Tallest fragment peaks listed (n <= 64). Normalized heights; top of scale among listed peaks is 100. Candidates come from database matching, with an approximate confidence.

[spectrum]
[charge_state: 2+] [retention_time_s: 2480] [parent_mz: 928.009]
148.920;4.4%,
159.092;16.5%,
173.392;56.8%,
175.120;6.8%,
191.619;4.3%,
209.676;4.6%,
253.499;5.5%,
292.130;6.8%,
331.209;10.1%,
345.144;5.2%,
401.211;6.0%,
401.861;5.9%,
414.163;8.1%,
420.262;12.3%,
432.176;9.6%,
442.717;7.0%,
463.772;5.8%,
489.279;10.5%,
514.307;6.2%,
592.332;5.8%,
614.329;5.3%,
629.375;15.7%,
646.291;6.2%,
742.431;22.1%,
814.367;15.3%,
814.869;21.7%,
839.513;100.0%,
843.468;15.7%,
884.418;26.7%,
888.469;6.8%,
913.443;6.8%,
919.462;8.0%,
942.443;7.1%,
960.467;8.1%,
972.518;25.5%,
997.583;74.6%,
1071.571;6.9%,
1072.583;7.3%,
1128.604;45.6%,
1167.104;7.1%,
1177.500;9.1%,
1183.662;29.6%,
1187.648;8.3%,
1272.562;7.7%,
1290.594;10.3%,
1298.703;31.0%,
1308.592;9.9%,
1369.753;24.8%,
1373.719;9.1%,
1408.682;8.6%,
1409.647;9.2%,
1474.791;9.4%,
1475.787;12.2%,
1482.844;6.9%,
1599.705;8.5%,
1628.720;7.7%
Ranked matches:
#1 MAGLLAGLGVETPGVTVNR	99%
Molecular formula: C80H139N23O25S | Matched intensity: 25% | Bonds covered: 11 of 18 | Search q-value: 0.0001 | Protein match: Beta-ketoadipyl-CoA thiolase (paaJ, A0A0D8FRY3) | Order not shown by the fragments: M1-L4, P13-V15, T16-N18
Fragment annotation:
m/z 175.120: y1+
m/z 489.279: y4+
m/z 614.329: b7+
m/z 742.431: y7+
m/z 843.468: y8+
m/z 972.518: y9+
m/z 1071.571: y10+
m/z 1072.583: y10+ M+1
m/z 1128.604: y11+
m/z 1298.703: y13+
m/z 1369.753: y14+
m/z 1482.844: y15+

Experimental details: Derived from Ferrimicrobium acidiphilum DSM 19497. Conditions of this sample: run type: fraction series; strain: DSM 19497; material: cells; fraction: basic reverse phase fraction 04. The enzyme used for digestion was trypsin. MS instrument: Orbitrap Fusion | fragmentation: HCD.